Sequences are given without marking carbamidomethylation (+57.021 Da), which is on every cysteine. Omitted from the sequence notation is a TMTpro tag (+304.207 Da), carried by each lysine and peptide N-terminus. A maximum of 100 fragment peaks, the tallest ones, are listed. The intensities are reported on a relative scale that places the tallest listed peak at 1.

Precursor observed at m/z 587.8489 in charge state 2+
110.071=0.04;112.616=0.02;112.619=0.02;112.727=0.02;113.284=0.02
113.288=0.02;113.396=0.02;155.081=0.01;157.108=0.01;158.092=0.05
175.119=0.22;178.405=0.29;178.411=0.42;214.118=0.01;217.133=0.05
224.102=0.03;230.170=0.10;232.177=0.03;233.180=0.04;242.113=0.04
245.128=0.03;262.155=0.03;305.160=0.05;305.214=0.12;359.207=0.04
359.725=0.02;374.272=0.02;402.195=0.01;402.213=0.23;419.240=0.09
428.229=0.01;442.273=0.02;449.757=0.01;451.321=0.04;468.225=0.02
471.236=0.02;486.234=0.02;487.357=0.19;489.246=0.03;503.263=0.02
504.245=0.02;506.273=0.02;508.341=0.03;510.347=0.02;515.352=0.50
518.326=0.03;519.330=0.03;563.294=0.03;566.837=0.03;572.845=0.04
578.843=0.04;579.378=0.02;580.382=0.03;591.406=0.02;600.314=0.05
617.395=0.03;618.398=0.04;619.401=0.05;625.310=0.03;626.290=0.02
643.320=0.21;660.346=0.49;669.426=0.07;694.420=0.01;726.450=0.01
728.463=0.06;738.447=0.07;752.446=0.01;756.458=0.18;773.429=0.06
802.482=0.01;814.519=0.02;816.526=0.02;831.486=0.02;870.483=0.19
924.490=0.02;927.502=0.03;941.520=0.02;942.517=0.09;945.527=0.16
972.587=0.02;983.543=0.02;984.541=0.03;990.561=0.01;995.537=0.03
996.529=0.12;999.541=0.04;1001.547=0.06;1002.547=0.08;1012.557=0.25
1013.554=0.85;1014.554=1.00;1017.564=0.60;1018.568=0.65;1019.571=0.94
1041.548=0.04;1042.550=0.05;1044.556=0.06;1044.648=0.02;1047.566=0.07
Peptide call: PIPGSPFR
Estimated probability: 99%
Other contenders: -
PTMs: only the fixed ones
Monoisotopic mass: 1173.6831 Da
Matched intensity: 28%
Bonds covered: 6 of 7
Organism: Homo sapiens
Stretches of unproven order: P6-F7
Matched peaks: 175.119 (y1) | 419.240 (y3) | 506.273 (y4) | 563.294 (y5) | 660.346 (y6) | 773.429 (y7) | 515.352 (b2) | 669.426 (b4) | 756.458 (b5) | 157.108 (y1-H2O) | 158.092 (y1-NH3) | 305.160 (y2-NH3) | 402.213 (y3-NH3) | 489.246 (y4-NH3) | 245.128 (y4-NH3++) | 643.320 (y6-NH3) | 738.447 (b5-H2O) | 374.272 (a1) | 487.357 (a2) | 728.463 (a5) | 578.843 (parent-H2O++) | 224.102 (int(PGS-H2O)) | 242.113 (int(PGS)) | 486.234 (int(PGSPF)) | 305.214 (whole tag)

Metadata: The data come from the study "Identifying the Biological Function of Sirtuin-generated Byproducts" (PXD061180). Species: Homo sapiens. The study asks whether O-acetyl-ADP-ribose, a byproduct of sirtuin deacetylation, and related metabolites bind proteins. HCT116 cell lysates were treated with water or each metabolite, heated over a temperature gradient, and the soluble proteome was quantified in one TMTpro multiplex using a proteome integral solubility (PISA) assay. The runs are basic reversed-phase fractions of that single multiplex. Recorded for this sample: strain: HCT116; material: cell lysate; extract: soluble fraction after 48-58 °C heat gradient; multiplexed treatments: water control, O-acetyl-ADP-ribose, ADP-ribose, nicotinamide, NAD, AMP (1 mM each). Digestion enzyme: trypsin. The instrument was Orbitrap Fusion Lumos, and the fragmentation method was HCD.